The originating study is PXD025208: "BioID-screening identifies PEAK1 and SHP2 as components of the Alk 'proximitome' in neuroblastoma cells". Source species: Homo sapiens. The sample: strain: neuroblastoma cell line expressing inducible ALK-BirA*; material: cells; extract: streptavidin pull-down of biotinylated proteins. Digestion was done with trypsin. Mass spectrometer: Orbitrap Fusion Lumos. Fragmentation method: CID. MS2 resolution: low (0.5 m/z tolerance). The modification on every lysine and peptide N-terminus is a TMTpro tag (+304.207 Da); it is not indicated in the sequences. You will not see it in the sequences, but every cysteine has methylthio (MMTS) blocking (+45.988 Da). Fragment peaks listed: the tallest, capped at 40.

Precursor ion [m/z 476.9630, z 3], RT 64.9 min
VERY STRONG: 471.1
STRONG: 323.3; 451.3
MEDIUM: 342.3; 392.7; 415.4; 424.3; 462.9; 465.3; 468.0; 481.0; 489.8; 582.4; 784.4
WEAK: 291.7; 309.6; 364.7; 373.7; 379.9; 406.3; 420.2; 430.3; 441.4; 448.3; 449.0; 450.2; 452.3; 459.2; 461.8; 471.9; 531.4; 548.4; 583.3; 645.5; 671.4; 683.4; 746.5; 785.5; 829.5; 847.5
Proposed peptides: {"LLSQTMK": "99%"}
Modified residues: only the fixed ones | From protein: Lipopolysaccharide-responsive and beige-like anchor protein (LRBA, P50851) | Organism: Homo sapiens
Peak identities: 451.3 y(1)+, 582.4 y(2)+, 291.7 y(2)++, 683.4 y(3)+, 342.3 y(3)++, 746.5 b(4)+, 847.5 b(5)+, 424.3 b(5)++, 489.8 b(6)++, 829.5 b(5)-H2O+, 415.4 b(5)-H2O++, 471.1 parent-H2O+++, 452.3 y(1)+ iso1, 583.3 y(2)+ iso1